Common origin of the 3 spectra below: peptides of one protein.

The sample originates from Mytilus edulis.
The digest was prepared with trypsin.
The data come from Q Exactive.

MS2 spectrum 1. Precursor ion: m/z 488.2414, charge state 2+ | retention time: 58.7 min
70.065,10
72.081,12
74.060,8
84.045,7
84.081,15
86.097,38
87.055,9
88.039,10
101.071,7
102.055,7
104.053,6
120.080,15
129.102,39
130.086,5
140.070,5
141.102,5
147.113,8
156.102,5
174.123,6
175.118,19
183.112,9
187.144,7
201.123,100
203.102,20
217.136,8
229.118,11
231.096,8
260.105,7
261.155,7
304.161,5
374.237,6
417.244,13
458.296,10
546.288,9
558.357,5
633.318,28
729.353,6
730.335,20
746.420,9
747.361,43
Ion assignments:
* 175.118 = y1+
* 304.161 = y2+
* 417.244 = y3+
* 546.288 = y4+
* 633.318 = y5+
* 747.361 = y6+
* 229.118 = b2+
* 729.353 = y6-H2O+
* 730.335 = y6-NH3+
* 88.039 = a1+
* 201.123 = a2+
* 84.045 = immonium E-H2O
* 86.097 = immonium L/I
* 87.055 = immonium N
* 102.055 = immonium E
Top candidate: DLNSELER
ID confidence: very high
Alternatives: nothing close

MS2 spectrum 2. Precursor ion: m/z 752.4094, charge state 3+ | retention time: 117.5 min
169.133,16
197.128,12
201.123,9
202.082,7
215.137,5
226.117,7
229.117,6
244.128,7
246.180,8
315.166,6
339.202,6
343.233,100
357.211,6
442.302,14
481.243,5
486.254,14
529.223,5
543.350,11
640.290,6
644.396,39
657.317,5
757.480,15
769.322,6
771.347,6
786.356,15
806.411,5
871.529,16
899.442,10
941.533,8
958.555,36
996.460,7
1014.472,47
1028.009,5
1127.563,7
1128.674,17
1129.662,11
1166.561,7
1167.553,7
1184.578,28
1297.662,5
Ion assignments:
* 246.180 = y2+
* 343.233 = y3+
* 442.302 = y4+
* 543.350 = y5+
* 644.396 = y6+
* 757.480 = y7+
* 871.529 = y8+
* 958.555 = y9+
* 244.128 = b2+
* 357.211 = b3+
* 486.254 = b4+
* 657.317 = b6+
* 786.356 = b7+
* 899.442 = b8+
* 1014.472 = b9+
* 1127.563 = b10+
* 1184.578 = b11+
* 1297.662 = b12+
* 806.411 = b15++
* 941.533 = y9-NH3+
* 226.117 = b2-H2O+
* 339.202 = b3-H2O+
* 640.290 = b6-NH3+
* 996.460 = b9-H2O+
* 1166.561 = b11-H2O+
* 1167.553 = b11-NH3+
* 169.133 = int. VP-CO
* 197.128 = int. VP
* 201.123 = int. LS
* 202.082 = int. SN
* 215.137 = int. LT
* 229.117 = int. LD
* 315.166 = int. LSN
Top candidate: DKLEGNELDLGLSNLTTVPVK
ID confidence: very high
Alternatives: nothing close

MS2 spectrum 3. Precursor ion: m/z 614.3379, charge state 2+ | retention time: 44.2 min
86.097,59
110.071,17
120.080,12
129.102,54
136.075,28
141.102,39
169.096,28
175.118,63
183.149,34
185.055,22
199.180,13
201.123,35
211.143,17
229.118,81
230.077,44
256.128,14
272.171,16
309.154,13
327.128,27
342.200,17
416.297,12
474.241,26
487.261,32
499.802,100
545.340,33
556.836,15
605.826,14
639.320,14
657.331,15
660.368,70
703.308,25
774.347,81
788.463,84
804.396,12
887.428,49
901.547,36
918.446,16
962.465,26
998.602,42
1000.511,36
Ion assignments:
* 175.118 = y1+
* 416.297 = y3+
* 545.340 = y4+
* 660.368 = y5+
* 788.463 = y6+
* 901.547 = y7+
* 998.602 = y8+
* 499.802 = y8++
* 230.077 = b2+
* 327.128 = b3+
* 605.826 = precursor-NH3++
* 183.149 = int. PL-CO
* 211.143 = int. PL
* 86.097 = immonium L/I
Top candidate: DNPLKDELKR
ID confidence: very high
Alternatives: nothing close
Probable co-eluting peptide: VEIIANDQGNR, 2+, precursor 614.82. Ions: b2+ 229.118, b3+ 342.200, y4+ 474.241, y6+ 703.308, y7+ 774.347, y8+ 887.428, y9+ 1000.511

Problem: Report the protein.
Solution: Leucine-rich repeat-containing protein 59 (MEDL_29533, A0A8S3SCM0).

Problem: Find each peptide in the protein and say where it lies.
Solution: DKLEGNELDLGLSNLTTVPVK (8-28), DNPLKDELKR (112-121), DLNSELER (145-152).

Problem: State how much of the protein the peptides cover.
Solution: 39 of 291 residues; coverage 13%.